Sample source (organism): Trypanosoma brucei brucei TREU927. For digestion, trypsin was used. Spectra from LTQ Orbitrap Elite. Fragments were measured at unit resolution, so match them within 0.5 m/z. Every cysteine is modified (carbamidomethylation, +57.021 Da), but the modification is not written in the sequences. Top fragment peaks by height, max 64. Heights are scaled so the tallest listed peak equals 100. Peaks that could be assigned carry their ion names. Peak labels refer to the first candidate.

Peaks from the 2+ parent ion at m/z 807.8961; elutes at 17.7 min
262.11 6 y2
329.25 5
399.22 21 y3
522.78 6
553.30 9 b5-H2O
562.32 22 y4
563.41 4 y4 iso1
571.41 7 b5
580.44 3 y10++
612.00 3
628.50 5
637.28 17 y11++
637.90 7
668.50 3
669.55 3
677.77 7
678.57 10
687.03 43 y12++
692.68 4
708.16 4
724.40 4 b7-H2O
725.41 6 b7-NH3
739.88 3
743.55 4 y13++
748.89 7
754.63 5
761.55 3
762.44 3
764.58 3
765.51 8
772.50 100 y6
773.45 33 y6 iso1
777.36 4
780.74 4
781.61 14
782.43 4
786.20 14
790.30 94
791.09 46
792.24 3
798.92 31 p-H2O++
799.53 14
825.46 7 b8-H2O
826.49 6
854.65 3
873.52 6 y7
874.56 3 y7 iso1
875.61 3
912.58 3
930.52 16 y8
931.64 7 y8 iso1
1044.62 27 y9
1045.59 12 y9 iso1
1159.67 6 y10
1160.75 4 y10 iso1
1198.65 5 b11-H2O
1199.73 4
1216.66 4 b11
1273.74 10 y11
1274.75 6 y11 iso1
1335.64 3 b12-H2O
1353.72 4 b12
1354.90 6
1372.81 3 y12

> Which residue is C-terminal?
R = arginine.

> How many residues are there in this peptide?
The peptide is 14 residues long.

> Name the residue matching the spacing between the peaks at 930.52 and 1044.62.
Delta = 114.10; match: asparagine (N) (residue mass 114.04).

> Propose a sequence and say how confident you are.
{"EIVNDNGTPLYHSR": "secure"}

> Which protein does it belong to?
RNA editing associated helicase 2 (REH2, Q581T1), residues 111 to 124.